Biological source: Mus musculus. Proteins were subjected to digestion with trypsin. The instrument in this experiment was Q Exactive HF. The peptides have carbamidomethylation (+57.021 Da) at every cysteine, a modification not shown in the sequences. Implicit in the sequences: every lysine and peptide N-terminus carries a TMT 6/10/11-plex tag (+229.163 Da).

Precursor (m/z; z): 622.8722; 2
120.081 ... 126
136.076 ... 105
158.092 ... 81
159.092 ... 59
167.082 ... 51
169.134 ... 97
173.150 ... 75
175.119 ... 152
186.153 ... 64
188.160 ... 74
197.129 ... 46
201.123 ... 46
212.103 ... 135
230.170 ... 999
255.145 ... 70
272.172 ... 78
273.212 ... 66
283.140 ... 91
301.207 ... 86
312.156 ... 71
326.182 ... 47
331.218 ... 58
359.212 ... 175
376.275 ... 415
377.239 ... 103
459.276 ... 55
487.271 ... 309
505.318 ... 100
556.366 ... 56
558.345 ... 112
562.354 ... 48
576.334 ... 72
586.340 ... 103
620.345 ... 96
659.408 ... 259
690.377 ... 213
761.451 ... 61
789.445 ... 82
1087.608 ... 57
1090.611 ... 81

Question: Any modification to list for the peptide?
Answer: None.

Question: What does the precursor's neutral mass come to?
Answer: Multiplying (m/z − 1.00728) by 2 gives a neutral mass of 1243.730 Da.

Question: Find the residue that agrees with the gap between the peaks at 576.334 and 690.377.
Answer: The residue matching the gap of 114.043 is asparagine (N), residue mass 114.043.

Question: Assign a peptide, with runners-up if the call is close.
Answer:
1) AFQNVIAPR - 0.99

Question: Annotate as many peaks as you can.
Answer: 230.17 cleaved tag, 690.38 b4, 175.12 y1, 120.08 immonium F, 301.21 b1, 789.45 b5, 158.09 y1-NH3, 272.17 y2, 576.33 b3, 255.15 y2-NH3, 273.21 a1, 761.45 a5, 326.18 y3-NH3